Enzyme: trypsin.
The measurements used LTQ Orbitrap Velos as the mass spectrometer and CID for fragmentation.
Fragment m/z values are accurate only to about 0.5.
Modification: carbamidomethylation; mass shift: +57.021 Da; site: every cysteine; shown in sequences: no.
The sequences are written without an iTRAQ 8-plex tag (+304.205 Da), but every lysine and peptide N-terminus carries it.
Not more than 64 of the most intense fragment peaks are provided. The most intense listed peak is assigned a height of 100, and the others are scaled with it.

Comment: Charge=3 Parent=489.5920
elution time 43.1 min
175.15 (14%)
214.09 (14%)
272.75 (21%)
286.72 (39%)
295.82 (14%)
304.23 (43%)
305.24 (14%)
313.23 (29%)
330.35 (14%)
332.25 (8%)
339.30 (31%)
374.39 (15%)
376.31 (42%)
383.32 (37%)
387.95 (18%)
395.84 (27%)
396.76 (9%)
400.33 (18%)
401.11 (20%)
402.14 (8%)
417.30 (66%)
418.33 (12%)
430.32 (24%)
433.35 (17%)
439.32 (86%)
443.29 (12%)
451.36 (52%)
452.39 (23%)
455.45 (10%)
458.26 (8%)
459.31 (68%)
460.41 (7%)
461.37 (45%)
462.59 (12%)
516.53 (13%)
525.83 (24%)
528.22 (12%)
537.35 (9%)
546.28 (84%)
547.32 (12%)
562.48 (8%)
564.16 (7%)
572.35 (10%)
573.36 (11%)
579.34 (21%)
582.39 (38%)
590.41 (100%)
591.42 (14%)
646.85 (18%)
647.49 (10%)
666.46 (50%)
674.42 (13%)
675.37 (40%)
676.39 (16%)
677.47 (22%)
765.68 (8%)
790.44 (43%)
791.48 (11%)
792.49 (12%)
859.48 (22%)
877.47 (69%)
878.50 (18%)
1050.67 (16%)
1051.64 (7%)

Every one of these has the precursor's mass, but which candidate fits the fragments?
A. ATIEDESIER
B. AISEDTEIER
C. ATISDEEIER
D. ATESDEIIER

Answer C: ATISDEEIER. Matched b and y ions per candidate: 10 for A, 7 for B, 14 for C and 8 for D.

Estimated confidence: almost certain, 99%
Fragment assignments:
- y1 +R, 175.15
- y2 +E, 304.23
- y3 +I, 417.30
- y5 +EE, 675.37
- y6 +D, 790.44
- y6++, 395.84
- y7 +S, 877.47
- y7++, 439.32
- b1 +A, 376.31
- b3 +TI, 590.41
- b4 +S, 677.47
- b5 +D, 792.49
- b6++ +E, 461.37
- b7 +E, 1050.67
- b7++, 525.83
- b8++ +I, 582.39
- b9++ +E, 646.85
- b2-H2O, 459.31
- b3-H2O, 572.35
- b5-H2O++, 387.95
- a3, 562.48
- y4 or y9++, 546.28
- y3 13C, 418.33
- b2-H2O 13C, 460.41
- b3 13C, 591.42
- y5 13C, 676.39
- y6 13C, 791.48
- y7 13C, 878.50
- b7 13C, 1051.64